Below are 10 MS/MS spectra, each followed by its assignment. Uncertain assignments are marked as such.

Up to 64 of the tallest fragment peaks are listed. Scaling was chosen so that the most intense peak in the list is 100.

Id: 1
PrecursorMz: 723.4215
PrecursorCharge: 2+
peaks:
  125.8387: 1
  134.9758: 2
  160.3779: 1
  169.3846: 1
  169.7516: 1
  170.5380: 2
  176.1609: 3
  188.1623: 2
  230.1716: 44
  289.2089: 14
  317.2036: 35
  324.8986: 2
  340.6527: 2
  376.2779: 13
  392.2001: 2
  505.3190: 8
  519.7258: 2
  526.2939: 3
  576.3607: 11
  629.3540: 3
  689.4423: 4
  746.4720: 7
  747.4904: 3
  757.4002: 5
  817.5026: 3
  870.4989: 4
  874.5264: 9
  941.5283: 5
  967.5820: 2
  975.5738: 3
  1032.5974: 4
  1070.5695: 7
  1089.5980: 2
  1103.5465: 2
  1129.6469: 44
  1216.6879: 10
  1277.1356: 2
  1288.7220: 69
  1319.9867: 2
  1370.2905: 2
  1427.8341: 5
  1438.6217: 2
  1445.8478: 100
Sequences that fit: {"[TMT6plex]-SPGTGAGLAEK[TMT6plex]": 0.99}
Bond coverage: 10 of 10
From protein: Gap junction beta-1 protein (Gjb1, P28230)
Observed mass: 1444.828 Da
Fragment annotation: 230.1716 whole tag, 289.2089 a(1), 317.2036 b(1), 376.2779 y(1), 505.3190 y(2), 576.3607 y(3), 629.3540 b(5), 689.4423 y(4), 746.4720 y(5), 757.4002 b(7), 817.5026 y(6), 870.4989 b(8), 874.5264 y(7), 941.5283 b(9), 975.5738 y(8), 1032.5974 y(9), 1070.5695 b(10), 1129.6469 y(10), 1445.8478 precursor

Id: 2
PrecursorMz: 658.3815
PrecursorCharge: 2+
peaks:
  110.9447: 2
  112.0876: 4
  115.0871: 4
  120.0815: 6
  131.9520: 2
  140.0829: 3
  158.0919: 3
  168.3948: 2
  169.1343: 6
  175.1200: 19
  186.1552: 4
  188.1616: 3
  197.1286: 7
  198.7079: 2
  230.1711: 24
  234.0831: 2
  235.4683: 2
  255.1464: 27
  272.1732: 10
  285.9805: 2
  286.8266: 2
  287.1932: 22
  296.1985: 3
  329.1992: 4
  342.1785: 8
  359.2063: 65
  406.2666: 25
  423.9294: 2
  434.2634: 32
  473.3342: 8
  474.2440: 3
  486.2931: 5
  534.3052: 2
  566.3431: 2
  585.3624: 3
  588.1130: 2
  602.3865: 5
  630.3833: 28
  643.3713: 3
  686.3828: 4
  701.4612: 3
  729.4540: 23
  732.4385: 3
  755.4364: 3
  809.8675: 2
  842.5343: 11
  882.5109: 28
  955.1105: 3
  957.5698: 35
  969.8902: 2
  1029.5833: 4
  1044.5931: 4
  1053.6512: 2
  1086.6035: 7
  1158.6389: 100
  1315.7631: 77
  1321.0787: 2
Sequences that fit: {"[TMT6plex]-GFPVVLDSPR": 0.99}
Bond coverage: 8 of 9
From protein: Protein-arginine deiminase type-2 (Padi2, Q08642)
Observed mass: 1314.748 Da
Fragment annotation: 112.0876 imm(R-NH3), 120.0815 imm(F), 158.0919 y(1)-NH3, 169.1343 int PV-CO, 175.1200 y(1), 197.1286 int PV, 230.1711 whole tag, 255.1464 y(2)-NH3, 272.1732 y(2), 287.1932 b(1), 296.1985 int PVV, 342.1785 y(3)-NH3, 359.2063 y(3), 406.2666 a(2), 434.2634 b(2), 602.3865 a(4), 630.3833 b(4), 686.3828 y(6), 701.4612 a(5), 729.4540 b(5), 842.5343 b(6), 882.5109 y(8), 957.5698 b(7), 1029.5833 y(9), 1044.5931 b(8), 1315.7631 precursor

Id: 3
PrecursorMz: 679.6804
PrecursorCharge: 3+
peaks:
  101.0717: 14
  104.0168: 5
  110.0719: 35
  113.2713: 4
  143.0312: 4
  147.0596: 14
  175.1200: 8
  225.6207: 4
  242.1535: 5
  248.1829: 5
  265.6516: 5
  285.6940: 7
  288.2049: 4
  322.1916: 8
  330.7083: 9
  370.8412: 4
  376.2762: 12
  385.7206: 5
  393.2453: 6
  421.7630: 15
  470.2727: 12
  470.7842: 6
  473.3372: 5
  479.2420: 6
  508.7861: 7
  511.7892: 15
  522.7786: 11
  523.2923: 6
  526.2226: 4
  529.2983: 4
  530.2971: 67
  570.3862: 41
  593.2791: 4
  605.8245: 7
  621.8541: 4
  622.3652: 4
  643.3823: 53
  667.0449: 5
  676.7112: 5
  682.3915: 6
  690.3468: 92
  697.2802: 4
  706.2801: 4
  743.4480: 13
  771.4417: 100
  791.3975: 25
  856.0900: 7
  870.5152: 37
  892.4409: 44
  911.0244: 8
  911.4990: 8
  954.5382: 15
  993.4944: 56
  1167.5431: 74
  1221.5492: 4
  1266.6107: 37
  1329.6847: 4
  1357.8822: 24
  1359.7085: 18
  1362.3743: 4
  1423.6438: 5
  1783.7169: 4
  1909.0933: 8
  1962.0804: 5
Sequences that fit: {"[TMT6plex]-YHIQVC[Propionamide]TTTPC[Propionamide]MLR": 0.99}
Bond coverage: 10 of 13
From protein: NADH dehydrogenase [ubiquinone] flavoprotein 2, mitochondrial (Ndufv2, Q9D6J6)
Observed mass: 2036.019 Da
Fragment annotation: 101.0717 imm(Q), 110.0719 imm(H), 175.1200 y(1), 242.1535 int IQ, 265.6516 b(2)²⁺, 288.2049 y(2), 322.1916 b(3)²⁺, 522.7786 b(6)²⁺, 530.2971 b(2), 643.3823 b(3), 690.3468 y(5), 743.4480 a(4), 771.4417 b(4), 791.3975 y(6), 870.5152 b(5), 892.4409 y(7), 993.4944 y(8), 1167.5431 y(9), 1266.6107 y(10), 1329.6847 b(9)-H2O

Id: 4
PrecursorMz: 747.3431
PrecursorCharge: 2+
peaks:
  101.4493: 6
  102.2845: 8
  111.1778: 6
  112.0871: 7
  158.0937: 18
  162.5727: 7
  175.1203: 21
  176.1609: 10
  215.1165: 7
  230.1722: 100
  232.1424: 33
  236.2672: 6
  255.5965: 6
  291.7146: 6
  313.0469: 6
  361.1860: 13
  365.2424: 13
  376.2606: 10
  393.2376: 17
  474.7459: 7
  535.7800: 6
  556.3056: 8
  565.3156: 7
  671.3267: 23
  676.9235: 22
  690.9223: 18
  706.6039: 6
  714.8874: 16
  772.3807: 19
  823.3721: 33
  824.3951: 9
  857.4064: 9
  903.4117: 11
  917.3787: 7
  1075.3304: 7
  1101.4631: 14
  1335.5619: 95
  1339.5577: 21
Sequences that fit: {"[TMT6plex]-YYDTMTEEGR": 0.99}
Bond coverage: 8 of 9
From protein: Sodium/potassium/calcium exchanger 2 (Slc24a2, Q8BUN9)
Observed mass: 1492.672 Da
Fragment annotation: 112.0871 imm(R-NH3), 158.0937 y(1)-NH3, 175.1203 y(1), 215.1165 y(2)-NH3, 230.1722 whole tag, 232.1424 y(2), 361.1860 y(3), 365.2424 a(1), 393.2376 b(1), 556.3056 b(2), 671.3267 b(3), 772.3807 b(4), 823.3721 y(7), 903.4117 b(5), 1101.4631 y(9)

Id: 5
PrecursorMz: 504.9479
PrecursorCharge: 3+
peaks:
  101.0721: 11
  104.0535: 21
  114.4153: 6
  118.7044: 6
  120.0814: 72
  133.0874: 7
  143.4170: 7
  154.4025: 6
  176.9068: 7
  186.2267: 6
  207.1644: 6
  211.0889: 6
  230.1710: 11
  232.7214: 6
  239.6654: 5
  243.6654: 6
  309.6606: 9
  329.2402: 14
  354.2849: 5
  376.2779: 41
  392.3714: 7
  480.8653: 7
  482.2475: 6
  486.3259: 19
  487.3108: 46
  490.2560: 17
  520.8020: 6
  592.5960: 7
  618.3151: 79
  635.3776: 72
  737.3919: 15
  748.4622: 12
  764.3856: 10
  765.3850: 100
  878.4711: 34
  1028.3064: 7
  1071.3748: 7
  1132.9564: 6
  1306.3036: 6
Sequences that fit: {"[TMT6plex]-EMQFLMQK[TMT6plex]": 0.99}
Bond coverage: 5 of 7
From protein: Microtubule-associated protein 1A (Map1a, Q9QYR6)
Observed mass: 1511.822 Da
Fragment annotation: 101.0721 imm(Q), 104.0535 imm(M), 120.0814 imm(F), 230.1710 whole tag, 376.2779 y(1), 486.3259 y(2)-H2O, 487.3108 y(2)-NH3, 490.2560 b(2), 618.3151 b(3), 635.3776 y(3), 737.3919 a(4), 748.4622 y(4), 765.3850 b(4), 878.4711 b(5)

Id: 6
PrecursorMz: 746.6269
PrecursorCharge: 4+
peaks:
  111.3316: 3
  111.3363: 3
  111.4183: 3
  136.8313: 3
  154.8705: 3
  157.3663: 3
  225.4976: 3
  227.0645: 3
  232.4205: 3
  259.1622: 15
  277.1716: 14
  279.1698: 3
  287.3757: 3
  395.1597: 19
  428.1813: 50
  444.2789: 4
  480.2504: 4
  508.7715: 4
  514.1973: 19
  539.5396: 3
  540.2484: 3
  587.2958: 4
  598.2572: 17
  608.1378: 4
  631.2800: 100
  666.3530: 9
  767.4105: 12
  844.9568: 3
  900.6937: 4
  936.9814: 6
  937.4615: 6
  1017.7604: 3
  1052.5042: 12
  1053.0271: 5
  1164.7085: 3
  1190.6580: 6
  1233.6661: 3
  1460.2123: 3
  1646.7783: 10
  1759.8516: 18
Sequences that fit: {"[TMT6plex]-ADQELLMYSHDNIIC[Propionamide]GITSVAFSR": 0.90}
Bond coverage: 7 of 23
From protein: Guanine nucleotide-binding protein G(I)/G(S)/G(T) subunit beta-2 (Gnb2, P62880)
Observed mass: 2982.478 Da
Fragment annotation: 480.2504 y(4), 666.3530 y(6), 767.4105 y(7), 936.9814 b(14)²⁺, 1052.5042 b(16)²⁺, 1646.7783 b(12), 1759.8516 b(13)

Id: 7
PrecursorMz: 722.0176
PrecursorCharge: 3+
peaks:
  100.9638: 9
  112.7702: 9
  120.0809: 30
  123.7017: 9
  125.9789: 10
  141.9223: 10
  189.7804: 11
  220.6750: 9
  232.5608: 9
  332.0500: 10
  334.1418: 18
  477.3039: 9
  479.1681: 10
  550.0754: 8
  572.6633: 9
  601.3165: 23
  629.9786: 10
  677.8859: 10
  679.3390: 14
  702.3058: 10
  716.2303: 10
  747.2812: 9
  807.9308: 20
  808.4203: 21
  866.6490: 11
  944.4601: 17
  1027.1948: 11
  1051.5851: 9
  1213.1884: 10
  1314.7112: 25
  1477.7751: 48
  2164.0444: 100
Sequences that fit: {"[Acetyl]-SFGSEHYLC[Propionamide]SASSYRK[TMT6plex]": 0.90}
Bond coverage: 5 of 15
From protein: Alpha-internexin (Ina, P46660)
Observed mass: 2163.031 Da
Fragment annotation: 120.0809 imm(F), 334.1418 b(3), 601.3165 y(8)²⁺, 629.9786 y(14)³⁺, 1314.7112 y(9), 1477.7751 y(10), 2164.0444 precursor

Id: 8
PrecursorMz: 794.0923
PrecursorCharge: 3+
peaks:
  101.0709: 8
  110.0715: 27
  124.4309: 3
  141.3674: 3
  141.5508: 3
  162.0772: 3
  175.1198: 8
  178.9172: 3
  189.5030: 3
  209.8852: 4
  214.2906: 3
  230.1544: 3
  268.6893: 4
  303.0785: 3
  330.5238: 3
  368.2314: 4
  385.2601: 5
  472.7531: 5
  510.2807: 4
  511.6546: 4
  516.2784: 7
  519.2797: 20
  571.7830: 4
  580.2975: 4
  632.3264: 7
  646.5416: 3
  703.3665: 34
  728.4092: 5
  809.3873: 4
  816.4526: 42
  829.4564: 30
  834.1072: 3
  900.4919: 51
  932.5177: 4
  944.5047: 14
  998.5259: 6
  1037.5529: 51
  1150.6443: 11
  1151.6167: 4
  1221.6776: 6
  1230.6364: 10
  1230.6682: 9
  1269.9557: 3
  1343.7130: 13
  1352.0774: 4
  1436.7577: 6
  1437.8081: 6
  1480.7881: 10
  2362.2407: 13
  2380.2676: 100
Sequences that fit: {"[TMT6plex]-AAMEALQSQALHATSQQPLR": 0.99}
Bond coverage: 12 of 19
From protein: Septin-8 (Septin8, Q8CHH9)
Observed mass: 2379.255 Da
Fragment annotation: 101.0709 imm(Q), 110.0715 imm(H), 175.1198 y(1), 368.2314 y(3)-NH3, 385.2601 y(3), 510.2807 y(9)-H2O²⁺, 519.2797 y(9)²⁺, 632.3264 b(4), 703.3665 b(5), 728.4092 y(6), 816.4526 b(6), 829.4564 y(7), 900.4919 y(8), 944.5047 b(7), 998.5259 b(17)²⁺, 1037.5529 y(9), 1150.6443 y(10), 1221.6776 y(11), 1230.6364 b(10), 1343.7130 b(11), 1436.7577 y(13), 1480.7881 b(12), 2380.2676 precursor

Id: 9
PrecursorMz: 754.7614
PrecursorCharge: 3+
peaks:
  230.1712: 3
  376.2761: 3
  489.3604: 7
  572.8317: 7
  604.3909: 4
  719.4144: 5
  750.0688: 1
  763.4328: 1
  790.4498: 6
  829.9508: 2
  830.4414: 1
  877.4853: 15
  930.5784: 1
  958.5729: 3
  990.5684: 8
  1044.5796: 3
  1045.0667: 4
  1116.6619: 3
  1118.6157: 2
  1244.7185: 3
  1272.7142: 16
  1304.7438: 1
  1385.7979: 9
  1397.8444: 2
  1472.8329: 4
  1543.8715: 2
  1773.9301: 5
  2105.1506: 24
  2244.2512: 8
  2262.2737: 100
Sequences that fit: {"[TMT6plex]-EK[TMT6plex]NQWQLSADDLK[TMT6plex]": 0.99}
Bond coverage: 9 of 12
From protein: 2',3'-cyclic-nucleotide 3'-phosphodiesterase (Cnp, P16330)
Observed mass: 2261.262 Da
Fragment annotation: 230.1712 whole tag, 376.2761 y(1), 489.3604 y(2), 572.8317 b(5)²⁺, 604.3909 y(3), 719.4144 y(4), 763.4328 b(9)-H2O²⁺, 790.4498 y(5), 829.9508 b(10)²⁺, 877.4853 y(6), 930.5784 a(4), 958.5729 b(4), 990.5684 y(7), 1244.7185 a(6), 1272.7142 b(6), 1385.7979 b(7), 1472.8329 b(8), 1543.8715 b(9), 1773.9301 b(11), 2262.2737 precursor

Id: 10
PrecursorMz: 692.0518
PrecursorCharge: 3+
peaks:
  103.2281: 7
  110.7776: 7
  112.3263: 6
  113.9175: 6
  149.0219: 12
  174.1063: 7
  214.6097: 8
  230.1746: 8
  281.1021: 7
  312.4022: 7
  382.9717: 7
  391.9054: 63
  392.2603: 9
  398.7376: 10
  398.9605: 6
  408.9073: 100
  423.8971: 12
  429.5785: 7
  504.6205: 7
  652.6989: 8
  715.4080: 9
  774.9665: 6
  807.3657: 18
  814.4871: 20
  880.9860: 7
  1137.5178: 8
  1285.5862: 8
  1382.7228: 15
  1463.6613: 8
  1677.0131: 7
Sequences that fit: {"[TMT6plex]-VTPSTVLLQVLEDTC[Propionamide]R": 0.60}
Observed mass: 2073.134 Da
Fragment annotation: 715.4080 b(5), 807.3657 y(6), 814.4871 b(6)

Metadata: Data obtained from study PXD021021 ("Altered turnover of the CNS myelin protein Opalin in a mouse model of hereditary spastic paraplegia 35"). Sample source (organism): Mus musculus. Myelin purified from brain by sucrose gradient; acetone precipitation, DTT reduction, acrylamide alkylation, trypsin digestion, TMTsixplex labelling, OFFGEL fractionation (12 fractions), StageTip desalting; Easy-nLC C18 60 min gradient, Orbitrap Velos HCD top10. Cleavage enzyme: trypsin. For these measurements the instrument was LTQ Orbitrap Velos. Note that fragments of known charge are reported as if singly charged.